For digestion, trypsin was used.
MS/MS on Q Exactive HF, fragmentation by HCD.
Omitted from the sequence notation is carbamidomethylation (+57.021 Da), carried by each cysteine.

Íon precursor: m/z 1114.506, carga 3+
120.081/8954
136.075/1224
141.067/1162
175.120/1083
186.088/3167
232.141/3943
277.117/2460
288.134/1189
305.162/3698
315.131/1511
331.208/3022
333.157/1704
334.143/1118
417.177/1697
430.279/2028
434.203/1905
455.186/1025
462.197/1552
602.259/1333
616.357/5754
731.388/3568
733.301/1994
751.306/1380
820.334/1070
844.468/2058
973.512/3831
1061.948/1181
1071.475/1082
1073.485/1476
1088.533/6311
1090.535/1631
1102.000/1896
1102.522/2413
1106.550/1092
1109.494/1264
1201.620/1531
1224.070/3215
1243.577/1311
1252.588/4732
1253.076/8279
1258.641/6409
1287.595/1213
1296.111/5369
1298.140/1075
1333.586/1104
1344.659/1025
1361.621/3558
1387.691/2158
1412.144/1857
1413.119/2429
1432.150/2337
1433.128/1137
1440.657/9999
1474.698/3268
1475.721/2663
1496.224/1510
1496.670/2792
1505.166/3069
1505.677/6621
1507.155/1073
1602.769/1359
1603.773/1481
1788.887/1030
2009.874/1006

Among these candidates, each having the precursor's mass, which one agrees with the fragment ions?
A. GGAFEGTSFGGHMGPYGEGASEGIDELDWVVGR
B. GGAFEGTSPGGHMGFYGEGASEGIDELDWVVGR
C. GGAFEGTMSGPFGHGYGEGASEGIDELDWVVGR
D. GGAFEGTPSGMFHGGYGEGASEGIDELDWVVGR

Answer: C, GGAFEGTMSGPFGHGYGEGASEGIDELDWVVGR. Matches among the b and y ions: 21 for A, 21 for B, 28 for C and 23 for D.

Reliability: fairly high, 90%
Ion assignments: 175.12 (y1), 232.14 (y2), 331.21 (y3), 430.28 (y4), 616.36 (y5), 731.39 (y6), 844.47 (y7), 973.51 (y8), 1088.53 (y9), 1201.62 (y10), 1258.64 (y11), 1387.69 (y12), 1474.70 (y13), 1602.77 (y15), 1073.49 (y20(2+)), 1102.00 (y21(2+)), 1224.07 (y23(2+)), 1252.59 (y24(2+)), 1296.11 (y25(2+)), 1361.62 (y26(2+)), 1412.14 (y27(2+)), 1440.66 (y28(2+)), 1505.17 (y29(2+)), 186.09 (b3), 333.16 (b4), 462.20 (b5), 751.31 (b8), 1333.59 (b14), 1243.58 (y24-H2O(2+)), 1287.60 (y25-NH3(2+)), 1432.15 (y28-NH3(2+)), 1496.67 (y29-NH3(2+)), 602.26 (b7-H2O), 733.30 (b8-H2O), 820.33 (b9-H2O), 1061.95 (b23-H2O(2+)), 305.16 (a4), 434.20 (a5), 277.12 (int(FE)), 315.13 (int(GEGA)), 334.14 (int(FEG)), 120.08 (imm(F)), 136.08 (imm(Y)), 1505.68 (y29(2+) 13C), 1603.77 (y15 13C)